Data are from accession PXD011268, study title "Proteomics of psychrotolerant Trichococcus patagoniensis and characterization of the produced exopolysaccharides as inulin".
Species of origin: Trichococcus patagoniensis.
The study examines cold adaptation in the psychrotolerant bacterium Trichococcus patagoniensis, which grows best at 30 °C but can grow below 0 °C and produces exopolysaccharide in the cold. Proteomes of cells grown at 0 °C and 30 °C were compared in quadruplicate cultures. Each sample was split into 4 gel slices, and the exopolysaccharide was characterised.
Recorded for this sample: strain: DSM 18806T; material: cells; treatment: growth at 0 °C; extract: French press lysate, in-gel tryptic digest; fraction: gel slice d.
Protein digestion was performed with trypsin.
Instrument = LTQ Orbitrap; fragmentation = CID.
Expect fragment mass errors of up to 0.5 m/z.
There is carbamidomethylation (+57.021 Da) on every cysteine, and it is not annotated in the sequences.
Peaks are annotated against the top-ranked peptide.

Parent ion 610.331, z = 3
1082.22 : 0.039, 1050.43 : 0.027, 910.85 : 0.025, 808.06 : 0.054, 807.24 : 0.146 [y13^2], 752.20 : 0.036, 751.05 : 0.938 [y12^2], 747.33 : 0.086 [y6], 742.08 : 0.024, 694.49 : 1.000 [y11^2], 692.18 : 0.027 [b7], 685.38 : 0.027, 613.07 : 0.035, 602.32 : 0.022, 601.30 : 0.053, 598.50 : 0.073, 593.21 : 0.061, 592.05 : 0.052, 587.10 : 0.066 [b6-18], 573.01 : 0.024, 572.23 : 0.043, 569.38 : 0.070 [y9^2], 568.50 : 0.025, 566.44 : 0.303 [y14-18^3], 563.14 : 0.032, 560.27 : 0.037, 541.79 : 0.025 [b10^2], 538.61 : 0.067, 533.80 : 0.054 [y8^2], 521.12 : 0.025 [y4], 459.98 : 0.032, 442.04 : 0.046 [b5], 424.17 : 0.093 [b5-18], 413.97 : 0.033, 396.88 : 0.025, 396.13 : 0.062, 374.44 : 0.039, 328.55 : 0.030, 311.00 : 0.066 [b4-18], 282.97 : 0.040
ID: GGTILYSARYPEFAKR
Probability correct: 99%
Elemental formula: C84H129N23O23
Explained intensity: 74%
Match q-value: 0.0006
Protein: ATP-dependent 6-phosphofructokinase (pfkA, A0A2T5ILH8)
Protein's organism: Trichococcus patagoniensis
Neutral mass: 1827.971 Da